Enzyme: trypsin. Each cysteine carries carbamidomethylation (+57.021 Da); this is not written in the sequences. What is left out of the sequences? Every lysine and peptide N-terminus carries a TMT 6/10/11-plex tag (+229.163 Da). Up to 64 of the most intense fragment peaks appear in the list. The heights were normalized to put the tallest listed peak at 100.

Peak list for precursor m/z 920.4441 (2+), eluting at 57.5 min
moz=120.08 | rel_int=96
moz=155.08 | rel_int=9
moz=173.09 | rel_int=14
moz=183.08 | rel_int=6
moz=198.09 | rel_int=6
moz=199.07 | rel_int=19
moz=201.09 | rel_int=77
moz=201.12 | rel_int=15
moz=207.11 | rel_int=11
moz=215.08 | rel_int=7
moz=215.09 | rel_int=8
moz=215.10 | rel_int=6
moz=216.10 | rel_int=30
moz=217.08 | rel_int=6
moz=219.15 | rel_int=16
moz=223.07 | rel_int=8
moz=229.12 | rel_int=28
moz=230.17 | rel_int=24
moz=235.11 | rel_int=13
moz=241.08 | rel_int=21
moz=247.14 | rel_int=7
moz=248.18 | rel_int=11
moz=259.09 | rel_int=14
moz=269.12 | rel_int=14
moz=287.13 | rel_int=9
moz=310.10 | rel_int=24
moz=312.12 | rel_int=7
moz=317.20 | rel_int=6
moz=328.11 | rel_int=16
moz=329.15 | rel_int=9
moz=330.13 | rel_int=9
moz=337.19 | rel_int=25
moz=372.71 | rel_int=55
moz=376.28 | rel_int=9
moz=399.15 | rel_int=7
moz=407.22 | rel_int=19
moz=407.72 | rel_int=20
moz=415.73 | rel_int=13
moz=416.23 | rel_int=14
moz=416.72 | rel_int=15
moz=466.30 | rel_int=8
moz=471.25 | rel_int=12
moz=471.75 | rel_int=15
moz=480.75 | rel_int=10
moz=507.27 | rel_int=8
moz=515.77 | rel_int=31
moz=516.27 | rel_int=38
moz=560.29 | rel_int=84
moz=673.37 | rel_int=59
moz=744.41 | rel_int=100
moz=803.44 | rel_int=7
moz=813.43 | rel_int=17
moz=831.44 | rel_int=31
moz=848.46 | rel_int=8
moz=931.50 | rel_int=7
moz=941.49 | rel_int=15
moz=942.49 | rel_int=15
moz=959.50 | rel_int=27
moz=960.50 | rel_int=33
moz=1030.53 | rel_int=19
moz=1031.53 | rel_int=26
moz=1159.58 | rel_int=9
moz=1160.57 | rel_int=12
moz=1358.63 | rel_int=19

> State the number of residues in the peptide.
Peptide length = 15 residues.

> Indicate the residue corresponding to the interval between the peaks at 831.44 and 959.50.
The residue mass of glutamine (Q) is 128.06, which matches the gap of 128.06.

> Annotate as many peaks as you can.
b(5) (744.41), immonium F (120.08), b(3) (560.29), y(2)-H2O (201.09), b(4) (673.37), b(7) M+1 (960.50), b(6) (831.44), int SQ (216.10), int DL (229.12), b(7) (959.50), whole tag (230.17), int EE-H2O (241.08), int ES-H2O (199.07), b(8) (1030.53), b(11)-NH3 (1358.63), b(6)-H2O (813.43), int FV-CO (219.15), b(7)-H2O M+1 (942.49), b(7)-H2O (941.49), int DL-CO (201.12), int ASQ-H2O (269.12), int EE (259.09), int SF (235.11), b(9) M+1 (1160.57), int SF-CO (207.11), int ASQ (287.13), b(9) (1159.58), int AEE (330.13), int QAE (329.15), int FV (247.14), a(6) (803.44), int AEE-H2O (312.12), a(7) (931.50), int ES (217.08), b(1) (317.20), int SQ-H2O (198.09)

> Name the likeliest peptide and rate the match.
* SQDLASQAEESFVEA, probability 99%